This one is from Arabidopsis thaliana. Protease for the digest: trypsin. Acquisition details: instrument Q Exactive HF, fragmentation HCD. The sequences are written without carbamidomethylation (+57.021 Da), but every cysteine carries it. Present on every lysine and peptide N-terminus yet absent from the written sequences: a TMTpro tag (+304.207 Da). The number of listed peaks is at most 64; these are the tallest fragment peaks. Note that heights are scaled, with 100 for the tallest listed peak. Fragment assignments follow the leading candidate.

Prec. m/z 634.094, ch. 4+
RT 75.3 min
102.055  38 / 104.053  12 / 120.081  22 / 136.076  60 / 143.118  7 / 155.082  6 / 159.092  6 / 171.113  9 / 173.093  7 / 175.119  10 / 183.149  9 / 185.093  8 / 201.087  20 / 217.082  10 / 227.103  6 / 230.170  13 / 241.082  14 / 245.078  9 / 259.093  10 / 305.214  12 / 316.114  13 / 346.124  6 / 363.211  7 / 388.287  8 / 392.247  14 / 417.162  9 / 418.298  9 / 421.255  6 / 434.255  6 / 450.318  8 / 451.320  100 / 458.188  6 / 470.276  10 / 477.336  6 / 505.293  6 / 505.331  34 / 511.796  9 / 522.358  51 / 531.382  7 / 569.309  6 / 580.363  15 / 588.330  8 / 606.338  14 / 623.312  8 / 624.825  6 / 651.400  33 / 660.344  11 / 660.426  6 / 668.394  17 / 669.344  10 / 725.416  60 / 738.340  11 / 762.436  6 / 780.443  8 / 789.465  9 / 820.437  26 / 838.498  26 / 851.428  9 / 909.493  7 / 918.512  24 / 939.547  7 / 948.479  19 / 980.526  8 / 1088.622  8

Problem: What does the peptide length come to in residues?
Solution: Length: 18 residues.

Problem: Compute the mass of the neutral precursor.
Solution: The calculation (m/z − 1.00728) × 4 returns 2532.347 Da.

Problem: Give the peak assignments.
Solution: 451.32 [y1], 522.36 [y2], 651.40 [y3], 780.44 [y4], 909.49 [y5], 980.53 [y6], 392.25 [b1], 505.33 [b2], 668.39 [b3], 725.42 [b4], 838.50 [b5], 939.55 [b6], 762.44 [y4-H2O], 477.34 [a2], 143.12 [internal-GL-CO], 171.11 [internal-GL], 173.09 [internal-EA-CO], 201.09 [internal-EA], 217.08 [internal-TD], 241.08 [internal-EE-H2O], 245.08 [internal-DE], 259.09 [internal-EE], 316.11 [internal-DEA], 346.12 [internal-TDE], 417.16 [internal-TDEA], 102.06 [E immonium], 136.08 [Y immonium], 305.21 [cleaved tag]

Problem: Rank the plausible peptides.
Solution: SIYGLTTDEAVVAEEEAK 99%
Another precursor seems to contribute: IIEEEIGYAEK, charge 3, m/z 634.70; its peaks: 531.38 [b2], 580.36 [y2], 660.43 [b3], 789.47 [b4], 918.51 [b5], 1088.62 [b7]